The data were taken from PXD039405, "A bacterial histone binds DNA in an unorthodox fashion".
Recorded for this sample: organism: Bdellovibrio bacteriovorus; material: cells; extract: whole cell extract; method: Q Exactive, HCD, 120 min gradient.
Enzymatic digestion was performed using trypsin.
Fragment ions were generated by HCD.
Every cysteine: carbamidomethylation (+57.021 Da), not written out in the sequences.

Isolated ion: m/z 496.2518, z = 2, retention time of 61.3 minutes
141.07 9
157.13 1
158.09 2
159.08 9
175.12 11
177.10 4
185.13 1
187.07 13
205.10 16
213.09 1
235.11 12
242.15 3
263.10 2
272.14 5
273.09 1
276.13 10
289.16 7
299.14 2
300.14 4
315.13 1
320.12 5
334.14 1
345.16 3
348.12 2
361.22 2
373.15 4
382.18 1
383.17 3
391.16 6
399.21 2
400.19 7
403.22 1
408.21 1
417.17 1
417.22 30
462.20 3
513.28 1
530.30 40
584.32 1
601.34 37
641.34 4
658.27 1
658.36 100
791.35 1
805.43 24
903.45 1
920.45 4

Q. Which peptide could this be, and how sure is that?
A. ADFGAIQNR
Conf.: 0.99

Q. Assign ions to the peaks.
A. 157.13 = internal AI-CO; 158.09 = y1-NH3; 159.08 = a2; 175.12 = y1; 177.10 = internal FG-CO; 185.13 = internal AI; 187.07 = b2; 205.10 = internal FG; 235.11 = internal DF-CO; 242.15 = internal IQ; 263.10 = internal DF; 272.14 = y2-NH3; 276.13 = internal FGA; 289.16 = y2; 320.12 = internal DFG; 334.14 = b3; 373.15 = b4-H2O; 391.16 = b4; 399.21 = y3-H2O; 400.19 = y3-NH3; 403.22 = y7++; 417.22 = y3; 462.20 = b5; 513.28 = y4-NH3; 530.30 = y4; 601.34 = y5; 641.34 = y6-NH3; 658.36 = y6; 805.43 = y7; 920.45 = y8

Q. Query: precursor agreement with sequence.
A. The error is +0.8 ppm relative to the theoretical m/z of 496.2514.